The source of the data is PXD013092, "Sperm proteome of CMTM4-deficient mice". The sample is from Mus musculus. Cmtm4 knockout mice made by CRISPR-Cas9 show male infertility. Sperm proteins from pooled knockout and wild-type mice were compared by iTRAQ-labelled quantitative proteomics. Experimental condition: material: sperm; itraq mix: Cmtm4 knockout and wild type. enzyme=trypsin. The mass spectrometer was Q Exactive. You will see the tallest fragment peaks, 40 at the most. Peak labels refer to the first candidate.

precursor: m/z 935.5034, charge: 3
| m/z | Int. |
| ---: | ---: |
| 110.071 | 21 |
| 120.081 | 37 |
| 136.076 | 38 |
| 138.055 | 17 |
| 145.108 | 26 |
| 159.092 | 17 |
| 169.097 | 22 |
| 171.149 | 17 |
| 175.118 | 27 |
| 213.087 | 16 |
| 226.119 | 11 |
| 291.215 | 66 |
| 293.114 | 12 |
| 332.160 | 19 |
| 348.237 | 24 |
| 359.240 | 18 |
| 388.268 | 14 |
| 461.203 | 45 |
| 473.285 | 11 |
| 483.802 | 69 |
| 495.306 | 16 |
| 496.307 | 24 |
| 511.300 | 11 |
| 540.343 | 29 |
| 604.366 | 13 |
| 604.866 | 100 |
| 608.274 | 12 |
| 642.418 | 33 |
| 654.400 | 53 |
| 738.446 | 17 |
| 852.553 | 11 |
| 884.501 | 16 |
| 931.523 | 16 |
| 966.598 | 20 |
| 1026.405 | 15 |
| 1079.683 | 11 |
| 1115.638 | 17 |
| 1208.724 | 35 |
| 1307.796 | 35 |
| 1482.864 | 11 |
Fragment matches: immonium F = 120.081, immonium Y = 136.076, tag ion = 145.108, int. PA = 169.097, int. GPA = 226.119, int. YE = 293.114, int. PAY = 332.160, int. PAYE = 461.203, b7++ = 483.802, b8++ = 540.343, b9++ = 604.866, int. PAYEF = 608.274, b4 = 642.418, b10++ = 654.400, b12++ = 738.446, b6 = 852.553, b14++ = 884.501, b7 = 966.598, b8 = 1079.683, b9 = 1208.724, b10 = 1307.796
Likeliest peptide: (itraq4)-K(itraq4)GPAPLNLEVPAYEFTSDDVVVVG (0.90)
Modifications: an iTRAQ 4-plex tag on the N-terminus and an iTRAQ 4-plex tag on K1
Chemical formula: C123[13C]6H202N28[15N]2O39
Calculated mass: 2803.4887 Da
Precursor error: -0.1 ppm
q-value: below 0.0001
Protein match: Cytochrome b-c1 complex subunit Rieske, mitochondrial (Uqcrfs1, Q9CR68)
Observed mass: 2803.488 Da